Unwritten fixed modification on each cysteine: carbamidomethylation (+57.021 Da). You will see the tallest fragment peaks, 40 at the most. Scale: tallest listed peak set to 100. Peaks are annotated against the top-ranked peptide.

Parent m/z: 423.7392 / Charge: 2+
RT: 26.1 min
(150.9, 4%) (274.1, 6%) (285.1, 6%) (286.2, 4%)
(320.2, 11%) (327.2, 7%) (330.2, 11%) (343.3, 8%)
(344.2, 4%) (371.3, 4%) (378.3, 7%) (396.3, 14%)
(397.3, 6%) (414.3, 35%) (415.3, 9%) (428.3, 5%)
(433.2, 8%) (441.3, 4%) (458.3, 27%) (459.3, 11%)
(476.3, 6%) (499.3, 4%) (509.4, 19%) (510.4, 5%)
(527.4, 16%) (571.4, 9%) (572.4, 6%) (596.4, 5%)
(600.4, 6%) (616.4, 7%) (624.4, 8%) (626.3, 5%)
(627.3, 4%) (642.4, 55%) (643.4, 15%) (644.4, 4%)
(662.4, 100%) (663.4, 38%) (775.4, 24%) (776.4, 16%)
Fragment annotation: 320.2 is y2; 433.2 is y3; 662.4 is y5; 775.4 is y6; 414.3 is b4; 527.4 is b5; 642.4 is b6; 396.3 is b4-H2O; 509.4 is b5-H2O; 624.4 is b6-H2O; 499.3 is a5; 415.3 is b4 isotope; 643.4 is b6 isotope; 663.4 is y5 isotope; 776.4 is y6 isotope
Rank 1: ALKTIDW
Est. probability: 99%
Alternative assignments: none in contention
Modified residues: none | Theoretical neutral mass: 845.4647 Da | Precursor mass error: -1.0 ppm | Cleavages seen: 5 of 6 | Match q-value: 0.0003 | Protein's organism: Homo sapiens | Precursor neutral mass: 845.464 Da | Order taken from the database: K3-T4

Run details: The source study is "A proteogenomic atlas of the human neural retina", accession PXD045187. Taxonomy: Homo sapiens. Digestion: chymotrypsin. MS instrument: timsTOF Pro 2. Fragments were measured at unit resolution, so match them within 0.5 m/z.